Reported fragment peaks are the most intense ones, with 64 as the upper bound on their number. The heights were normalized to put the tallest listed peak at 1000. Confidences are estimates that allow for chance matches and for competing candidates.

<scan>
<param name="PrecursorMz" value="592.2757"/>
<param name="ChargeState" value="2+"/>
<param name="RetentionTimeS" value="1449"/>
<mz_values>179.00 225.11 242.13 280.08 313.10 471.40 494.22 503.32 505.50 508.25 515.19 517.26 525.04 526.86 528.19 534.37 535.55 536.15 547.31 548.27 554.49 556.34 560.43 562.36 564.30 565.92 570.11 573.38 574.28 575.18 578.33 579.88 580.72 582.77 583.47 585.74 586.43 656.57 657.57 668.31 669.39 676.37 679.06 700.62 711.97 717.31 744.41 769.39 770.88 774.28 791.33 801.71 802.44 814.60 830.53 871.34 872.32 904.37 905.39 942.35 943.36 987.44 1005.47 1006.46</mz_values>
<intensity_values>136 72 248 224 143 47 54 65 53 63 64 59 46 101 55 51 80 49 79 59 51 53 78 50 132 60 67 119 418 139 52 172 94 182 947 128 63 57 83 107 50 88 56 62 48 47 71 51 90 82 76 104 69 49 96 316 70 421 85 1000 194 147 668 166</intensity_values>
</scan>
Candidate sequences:
  IQAPHEDLTC[+57.0215] (99%)
Mods: carbamidomethylation on C10
Calculated mass: 1182.5339 Da
Explained intensity: 60%
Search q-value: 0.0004
Termini: one end was not made by the enzyme
Stretches of unproven order: I1-Q2
Annotation: 179.00 y1; 280.08 y2; 508.25 y4; 774.28 y6; 871.34 y7; 942.35 y8; 242.13 b2; 313.10 b3; 547.31 b5; 676.37 b6; 791.33 b7; 904.37 b8; 1005.47 b9; 526.86 y9-H2O(2+); 225.11 b2-NH3; 987.44 b9-H2O; 583.47 parent-H2O(2+); 872.32 y7+i; 905.39 b8+i; 943.36 y8+i; 1006.46 b9+i

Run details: Sample conditions: run type: standard; material: synthetic tryptic peptide pool. Recorded with CID fragmentation (instrument: Orbitrap Fusion ETD). Fragment m/z values are accurate only to about 0.5. The sample consists of synthetic peptides.